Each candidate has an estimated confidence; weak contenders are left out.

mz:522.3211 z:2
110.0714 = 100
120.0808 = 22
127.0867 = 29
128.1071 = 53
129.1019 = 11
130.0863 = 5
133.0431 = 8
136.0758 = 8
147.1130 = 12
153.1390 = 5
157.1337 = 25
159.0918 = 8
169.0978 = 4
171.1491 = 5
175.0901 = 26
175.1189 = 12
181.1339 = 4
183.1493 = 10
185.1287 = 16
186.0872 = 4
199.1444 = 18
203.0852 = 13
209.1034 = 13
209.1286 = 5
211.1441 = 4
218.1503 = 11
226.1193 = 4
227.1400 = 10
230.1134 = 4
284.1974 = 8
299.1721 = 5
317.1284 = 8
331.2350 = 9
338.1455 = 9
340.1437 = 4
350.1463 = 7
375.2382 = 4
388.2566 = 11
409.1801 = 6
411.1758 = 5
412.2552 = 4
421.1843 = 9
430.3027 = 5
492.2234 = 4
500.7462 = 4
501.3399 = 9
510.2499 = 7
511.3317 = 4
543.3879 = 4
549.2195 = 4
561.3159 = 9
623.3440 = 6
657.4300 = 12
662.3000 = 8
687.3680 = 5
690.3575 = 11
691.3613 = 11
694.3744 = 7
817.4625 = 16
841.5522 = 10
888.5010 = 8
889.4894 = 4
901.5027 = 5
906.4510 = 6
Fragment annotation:
* 147.11 = y1
* 218.15 = y2
* 331.24 = y3
* 430.30 = y4
* 543.39 = y5
* 841.55 = y8
* 203.09 = b2
* 129.10 = y1-H2O
* 130.09 = y1-NH3
* 175.09 = a2
Best match: AMANLLVLAK
Confidence: 90%
Chemical formula: C47H86N12O12S
Mass error: +6.5 ppm
Backbone bonds with an ion: 6 of 9
Source protein: Protein unc-45 homolog B (A0A8R2AMH2)
Position in protein: 160-169
Species: Bombyx mori
Precursor neutral mass: 1042.628 Da
Order not fixed by the main ion series: A1-M2, A3-L5

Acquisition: Organism of origin: Bombyx mori. Sample details: material: whole animal; time: egg, freshly laid (white); stage: egg. Digestion of the proteins employed trypsin. Spectra from Orbitrap Exploris 480, fragmentation method HCD.